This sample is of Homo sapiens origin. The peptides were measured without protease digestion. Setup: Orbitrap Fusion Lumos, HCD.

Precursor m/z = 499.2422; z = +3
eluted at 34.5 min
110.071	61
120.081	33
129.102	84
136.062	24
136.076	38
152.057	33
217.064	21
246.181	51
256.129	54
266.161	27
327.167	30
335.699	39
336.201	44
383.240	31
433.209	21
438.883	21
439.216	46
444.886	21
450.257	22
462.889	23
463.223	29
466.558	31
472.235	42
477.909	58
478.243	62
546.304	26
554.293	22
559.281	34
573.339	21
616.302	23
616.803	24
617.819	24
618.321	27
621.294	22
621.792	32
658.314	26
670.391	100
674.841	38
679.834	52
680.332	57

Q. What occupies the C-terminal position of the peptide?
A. Valine (V)

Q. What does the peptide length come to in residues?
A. Residues: 11.

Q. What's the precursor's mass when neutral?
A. 1494.705 Da, calculated as (m/z − 1.00728) × 3.

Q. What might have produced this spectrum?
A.
- M(ox)NQREQFYHKV [99%]

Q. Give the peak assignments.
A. 110.07 = Imm-H, 120.08 = Imm-F, 136.08 = Imm-Y, 246.18 = y2, 383.24 = y3, 477.91 = parent-CH4SO 3+, 478.24 = parent-CH4SO 3+ 13C, 546.30 = y4, 617.82 = y9 2+, 618.32 = y9 2+ 13C, 674.84 = y10 2+

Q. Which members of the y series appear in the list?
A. y2, y3, y4, y9 and y10.

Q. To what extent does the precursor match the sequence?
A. The calculated value is m/z 499.2419, and the resulting error is +0.7 ppm.